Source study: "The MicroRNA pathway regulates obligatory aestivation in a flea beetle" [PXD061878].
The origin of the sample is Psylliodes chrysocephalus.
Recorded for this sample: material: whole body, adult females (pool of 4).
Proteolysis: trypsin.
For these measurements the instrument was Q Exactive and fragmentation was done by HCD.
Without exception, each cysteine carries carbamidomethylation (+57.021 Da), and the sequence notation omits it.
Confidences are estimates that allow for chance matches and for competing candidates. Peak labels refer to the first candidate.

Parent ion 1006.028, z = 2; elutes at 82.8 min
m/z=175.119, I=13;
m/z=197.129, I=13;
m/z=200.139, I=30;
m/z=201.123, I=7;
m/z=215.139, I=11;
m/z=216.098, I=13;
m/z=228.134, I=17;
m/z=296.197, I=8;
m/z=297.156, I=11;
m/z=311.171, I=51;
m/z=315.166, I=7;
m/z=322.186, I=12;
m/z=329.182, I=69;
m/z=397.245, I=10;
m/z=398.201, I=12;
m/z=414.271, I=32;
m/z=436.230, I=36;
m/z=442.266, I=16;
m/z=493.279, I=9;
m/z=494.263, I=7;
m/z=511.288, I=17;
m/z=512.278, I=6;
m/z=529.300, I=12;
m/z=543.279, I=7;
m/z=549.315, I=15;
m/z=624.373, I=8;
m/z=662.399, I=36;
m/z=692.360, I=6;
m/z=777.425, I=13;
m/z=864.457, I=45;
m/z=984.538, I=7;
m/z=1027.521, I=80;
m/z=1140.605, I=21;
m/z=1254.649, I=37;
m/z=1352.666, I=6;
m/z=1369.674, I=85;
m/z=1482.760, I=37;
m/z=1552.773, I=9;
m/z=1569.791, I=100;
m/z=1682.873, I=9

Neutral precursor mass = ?
2010.041 Da, where the mass equals 2 times (m/z − 1.00728).

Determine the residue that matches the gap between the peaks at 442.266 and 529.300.
gap=87.034; residue=serine (S); residue mass=87.032

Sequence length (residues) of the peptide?
Residues: 17.

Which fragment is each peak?
y1	175.12
b2-18	197.13
int NI-28	200.14
int IS	201.12
b2	215.14
int TN	216.10
int NI	228.13
int NIS-18	297.16
b3-18	311.17
int NIS	315.17
y2	322.19
b3	329.18
a4	414.27
y3	436.23
b4	442.27
b5-18	511.29
b5	529.30
y4	549.32
b6-18	624.37
y5	662.40
y6	777.43
y7	864.46
b9	984.54
y8	1027.52
y9	1140.61
y10	1254.65
y11	1369.67
y12	1482.76
y13-17	1552.77
y13	1569.79
y14	1682.87

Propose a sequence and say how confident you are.
LTNISIDNLYSDLINFR 0.99